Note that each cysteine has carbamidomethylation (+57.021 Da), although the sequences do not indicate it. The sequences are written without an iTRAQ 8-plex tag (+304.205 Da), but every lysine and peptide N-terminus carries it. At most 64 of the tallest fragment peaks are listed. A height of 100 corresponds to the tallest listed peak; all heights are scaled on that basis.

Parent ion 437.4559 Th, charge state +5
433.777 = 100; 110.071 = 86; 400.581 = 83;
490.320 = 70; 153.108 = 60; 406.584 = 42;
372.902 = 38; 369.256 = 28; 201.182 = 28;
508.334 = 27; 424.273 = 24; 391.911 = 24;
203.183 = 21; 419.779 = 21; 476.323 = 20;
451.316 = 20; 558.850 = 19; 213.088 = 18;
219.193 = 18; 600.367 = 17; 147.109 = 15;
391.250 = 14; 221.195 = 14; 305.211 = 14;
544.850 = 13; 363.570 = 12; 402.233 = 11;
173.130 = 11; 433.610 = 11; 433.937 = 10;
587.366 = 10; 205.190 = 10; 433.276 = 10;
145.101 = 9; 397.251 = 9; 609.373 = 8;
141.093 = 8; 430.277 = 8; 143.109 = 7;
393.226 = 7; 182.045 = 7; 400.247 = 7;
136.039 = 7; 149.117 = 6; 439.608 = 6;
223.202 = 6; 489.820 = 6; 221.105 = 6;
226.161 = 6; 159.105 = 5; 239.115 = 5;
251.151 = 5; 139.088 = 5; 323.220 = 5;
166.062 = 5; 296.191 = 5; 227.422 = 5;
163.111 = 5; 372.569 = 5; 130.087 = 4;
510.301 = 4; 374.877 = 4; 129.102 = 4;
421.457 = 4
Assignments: 451.316 is y1, 226.161 is y1^2, 508.334 is y2, 369.256 is b1^2, 433.777 is b2^2, 490.320 is b3^2, 558.850 is b4^2, 372.902 is b4^3, 609.373 is b5^2, 406.584 is b5^3, 439.608 is b6^3, 510.301 is b8^3, 600.367 is b5-H2O^2, 213.088 is int(PD), 251.151 is int(IH), 110.071 is Imm-H, 305.211 is tag ion
Proposed peptides:
- KEIHTVPDM(ox)GK, probability 99%
Elemental formula: C75[13C]21H163N24[15N]3O27S
Calculated monoisotopic mass: 2182.2548 Da
Cleavages seen: 9 of 10
Measured neutral mass: 2182.243 Da

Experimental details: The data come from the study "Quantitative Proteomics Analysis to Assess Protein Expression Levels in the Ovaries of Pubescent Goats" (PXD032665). Sample organism: Capra hircus. Sample details: strain: Anhui white goat; material: ovary; itraq mix: prepubertal and pubertal ovaries. Cleavage enzyme: trypsin. The instrument in this experiment was Q Exactive HF.